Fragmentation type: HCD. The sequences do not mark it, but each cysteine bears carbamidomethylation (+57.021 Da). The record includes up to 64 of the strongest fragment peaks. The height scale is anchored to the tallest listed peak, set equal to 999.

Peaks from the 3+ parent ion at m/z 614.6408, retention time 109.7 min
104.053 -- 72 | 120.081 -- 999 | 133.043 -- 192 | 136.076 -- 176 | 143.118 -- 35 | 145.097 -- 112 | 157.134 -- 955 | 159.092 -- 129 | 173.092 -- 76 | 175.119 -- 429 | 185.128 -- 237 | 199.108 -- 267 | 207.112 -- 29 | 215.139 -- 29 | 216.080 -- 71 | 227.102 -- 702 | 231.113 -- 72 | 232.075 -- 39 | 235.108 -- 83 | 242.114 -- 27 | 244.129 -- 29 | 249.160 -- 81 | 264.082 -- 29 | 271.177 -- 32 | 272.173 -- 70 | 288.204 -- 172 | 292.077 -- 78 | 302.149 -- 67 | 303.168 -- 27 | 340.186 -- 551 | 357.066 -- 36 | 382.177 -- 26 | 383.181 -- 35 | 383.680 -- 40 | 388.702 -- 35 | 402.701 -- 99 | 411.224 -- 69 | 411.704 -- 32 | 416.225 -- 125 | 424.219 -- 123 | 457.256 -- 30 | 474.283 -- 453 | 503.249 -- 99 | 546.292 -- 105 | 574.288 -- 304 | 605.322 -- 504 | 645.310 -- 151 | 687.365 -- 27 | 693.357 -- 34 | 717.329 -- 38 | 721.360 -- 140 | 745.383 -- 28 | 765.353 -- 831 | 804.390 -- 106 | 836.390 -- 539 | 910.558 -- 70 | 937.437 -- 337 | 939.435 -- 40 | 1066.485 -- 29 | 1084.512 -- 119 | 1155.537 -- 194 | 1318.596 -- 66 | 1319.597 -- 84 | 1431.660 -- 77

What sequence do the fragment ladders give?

With a charge of 3+, the precursor at m/z 614.6408 amounts to 1840.901 Da as a neutral molecule.

y ladder (C-terminus first), start = water + proton (19.018):
y1 175.119: +156.101 = R
y2 288.204: +113.085 = L/I
y3 474.283: +186.079 = W
y4 605.322: +131.039 = M
y5 765.353: +160.031 = C(+57.02)
y6 836.390: +71.037 = A
y7 937.437: +101.047 = T
y8 1084.512: +147.075 = F
y9 1155.537: +71.025 = A
y10 1318.596: +163.059 = Y
Beyond the last y ion, up to the whole peptide (MH+): 523.31 = residues left unassigned

b ions, from the N-terminus, starting at a proton (1.007):
b2 185.128: +184.121 = perhaps A + L/I (order unknown)
b4 411.224: +226.096 = perhaps E + P (order unknown)
b6 687.365: +276.141 = perhaps L/I + Y (order unknown)

From b 411.224, y 1318.596 and the neutral mass: 113.10 = L/I

Result: <184.121><226.096>LYAFTACMWLR, incomplete where a mass is shown. Read L as L or I.

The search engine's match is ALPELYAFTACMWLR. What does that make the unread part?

184.121 = AL (calculated 184.121)
226.096 = PE (calculated 226.095)
The peptide's calculated mass is 1840.900 Da.

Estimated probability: 99%
What each peak is:
imm M	104.05
imm F	120.08
imm C(cam)	133.04
imm Y	136.08
TA-CO internal	145.10
a2	157.13
imm W	159.09
TA internal	173.09
y1	175.12
b2	185.13
PE-CO internal	199.11
YA-CO internal	207.11
PE internal	227.10
AC internal	232.08
YA internal	235.11
CM-CO internal	264.08
y2-NH3	271.18
y2	288.20
CM internal	292.08
y4 2+	303.17
LPE internal	340.19
YAF internal	382.18
y5 2+	383.18
b4	411.22
y3-NH3	457.26
y3	474.28
PELY internal	503.25
PELYA internal	574.29
y4	605.32
b6	687.37
PELYAF internal	721.36
y5	765.35
y6	836.39
y7	937.44
y8	1084.51
y9	1155.54
y10	1318.60
y10 iso1	1319.60